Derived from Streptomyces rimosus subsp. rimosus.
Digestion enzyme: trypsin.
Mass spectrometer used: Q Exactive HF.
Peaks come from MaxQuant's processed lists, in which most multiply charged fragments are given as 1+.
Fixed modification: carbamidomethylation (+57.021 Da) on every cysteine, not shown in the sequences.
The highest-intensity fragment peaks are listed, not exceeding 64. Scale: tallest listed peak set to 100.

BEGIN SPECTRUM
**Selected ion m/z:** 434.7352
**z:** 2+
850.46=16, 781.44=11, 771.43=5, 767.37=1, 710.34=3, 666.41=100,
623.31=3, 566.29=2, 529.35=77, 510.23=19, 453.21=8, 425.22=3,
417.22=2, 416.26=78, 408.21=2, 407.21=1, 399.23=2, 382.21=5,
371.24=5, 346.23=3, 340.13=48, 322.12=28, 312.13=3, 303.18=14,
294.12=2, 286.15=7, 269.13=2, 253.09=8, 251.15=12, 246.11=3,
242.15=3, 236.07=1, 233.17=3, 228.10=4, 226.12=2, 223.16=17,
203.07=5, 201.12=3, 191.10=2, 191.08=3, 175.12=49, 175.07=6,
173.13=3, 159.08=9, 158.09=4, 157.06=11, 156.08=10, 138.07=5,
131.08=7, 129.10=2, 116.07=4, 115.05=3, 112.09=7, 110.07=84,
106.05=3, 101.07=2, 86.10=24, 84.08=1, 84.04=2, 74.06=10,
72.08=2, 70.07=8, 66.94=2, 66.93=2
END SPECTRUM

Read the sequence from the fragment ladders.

Charge 2+ and m/z 434.7352 put the neutral mass of the precursor at 867.456 Da.

In the y series, reading runs from the C-terminus and begins at water plus a proton (19.018):
y1 175.12: +156.10 = R
y2 303.18: +128.06 = Q
y3 416.26: +113.08 = L/I
y4 529.35: +113.09 = L/I
y5 666.41: +137.06 = H
y6 781.44: +115.03 = D
From the end of the y ladder to the whole peptide (MH+): 87.02 = S

Beginning at a proton (1.007), read the b ions from the N-terminus:
b2 203.07: +202.06 = possibly A + M, or D + S
b3 340.13: +137.06 = H
b4 453.21: +113.08 = L/I
b5 566.29: +113.08 = L/I
Delta (MH+ - H2O - last b): 284.16 = possibly Q + R

The peptide matched here is SDHILQR; its mass is calculated as 867.456 Da. The mass differences alone cannot distinguish L from I.

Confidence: confident, 99%
Peak identities: y1 at 175.12; y2 at 303.18; y3 at 416.26; y4 at 529.35; y5 at 666.41; y6 at 781.44; b2 at 203.07; b3 at 340.13; b4 at 453.21; b5 at 566.29; y1-NH3 at 158.09; y2-NH3 at 286.15; y3-NH3 at 399.23; y6-H2O++ at 382.21; b3-H2O at 322.12; a2 at 175.07; a3 at 312.13; a4 at 425.22; int(HI-CO) at 223.16; int(LQ) at 242.15; int(HI) at 251.15; int(DH) at 253.09; Q-NH3 immonium at 84.04; L/I immonium at 86.10; Q immonium at 101.07; H immonium at 110.07; R-NH3 immonium at 112.09